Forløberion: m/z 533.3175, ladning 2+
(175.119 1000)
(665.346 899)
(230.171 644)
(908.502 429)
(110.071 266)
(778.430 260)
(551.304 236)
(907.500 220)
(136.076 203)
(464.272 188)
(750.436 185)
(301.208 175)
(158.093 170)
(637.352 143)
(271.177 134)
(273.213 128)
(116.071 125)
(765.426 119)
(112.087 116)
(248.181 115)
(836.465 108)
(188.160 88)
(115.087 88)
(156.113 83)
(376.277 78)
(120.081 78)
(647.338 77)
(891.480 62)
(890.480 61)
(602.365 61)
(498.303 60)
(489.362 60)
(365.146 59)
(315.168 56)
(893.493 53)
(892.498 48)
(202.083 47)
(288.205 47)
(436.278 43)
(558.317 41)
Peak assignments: y1 at 175.119 | b4 at 665.346 | whole tag at 230.171 | b5 at 778.430 | b3 at 551.304 | Imm-Y at 136.076 | b2 at 464.272 | a5 at 750.436 | b1 at 301.208 | y1-NH3 at 158.093 | a4 at 637.352 | y2-NH3 at 271.177 | a1 at 273.213 | y6 at 765.426 | Imm-R-NH3 at 112.087 | b4-H2O at 647.338 | y5 at 602.365 | y4-NH3 at 498.303 | int YSN at 365.146 | int SNL at 315.168 | int SN at 202.083 | y2 at 288.205 | a2 at 436.278
Top hit: (+229.16)-AYSNLLR (0.99)
Modifications: a TMT 6/10/11-plex tag on the N-terminus
Theoretical neutral mass: 1064.6181 Da
Mass error: +2.2 ppm
Precursor neutral mass: 1064.620 Da
Peptide ends: one end was not made by the enzyme
Order not shown by the fragments: none

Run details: The sample was obtained from Homo sapiens. Sample details: strain: HUDEP2; material: cells; mixed conditions: wild type and HBB knockout. Digest: trypsin. These are HCD spectra acquired on LTQ Orbitrap.